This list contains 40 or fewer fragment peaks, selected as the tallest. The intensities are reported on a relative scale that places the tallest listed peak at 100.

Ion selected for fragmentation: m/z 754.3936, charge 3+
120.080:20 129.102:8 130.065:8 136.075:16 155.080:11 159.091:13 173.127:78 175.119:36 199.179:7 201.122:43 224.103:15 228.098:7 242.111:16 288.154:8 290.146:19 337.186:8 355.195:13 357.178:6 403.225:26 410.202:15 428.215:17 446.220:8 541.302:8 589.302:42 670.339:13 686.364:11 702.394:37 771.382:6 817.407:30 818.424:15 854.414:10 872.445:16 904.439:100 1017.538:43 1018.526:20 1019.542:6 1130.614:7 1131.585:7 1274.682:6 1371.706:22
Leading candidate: SLSSALETTPGSLLSDLWLDR
Match probability: 99%
Close rivals: none found
Mass error: +0.1 ppm
Explained intensity: 82%
Bonds covered: 14 of 20
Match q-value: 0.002
Residues the ladder does not order: S1-L2, S4-A5, L6-T9, G11-S12
Ions assigned:
| m/z | ion |
|---|---|
| 904.439 | y(7) |
| 173.127 | a(2) |
| 201.122 | b(2) |
| 1017.538 | y(8) |
| 589.302 | y(4) |
| 702.394 | y(5) |
| 175.119 | y(1) |
| 817.407 | y(6) |
| 403.225 | y(3) |
| 1371.706 | y(12) |
| 290.146 | y(2) |
| 428.215 | b(5)-H2O |
| 872.445 | b(9)-H2O |
| 242.111 | internal PGS |
| 224.103 | internal PGS-H2O |
| 355.195 | internal PGSL |
| 670.339 | b(7)-H2O |
| 159.091 | W immonium |
| 155.080 | internal PG |
| 686.364 | y(12)^2 |
| 288.154 | b(3) |
| 446.220 | b(5) |
| 541.302 | b(6)-H2O |
| 1130.614 | y(9) |
| 771.382 | b(8)-H2O |
| 357.178 | b(4)-H2O |
| 1274.682 | y(11) |

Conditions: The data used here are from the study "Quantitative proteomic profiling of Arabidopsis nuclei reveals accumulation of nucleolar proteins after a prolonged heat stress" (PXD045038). The sample derives from Arabidopsis thaliana. Sample details: strain: Col-0; material: seedling nuclei; time: 15-day-old seedlings; medium: MS medium with 1% sucrose; extract: nuclear protein extract. Enzyme: trypsin. Note that the instrument was Q Exactive Plus.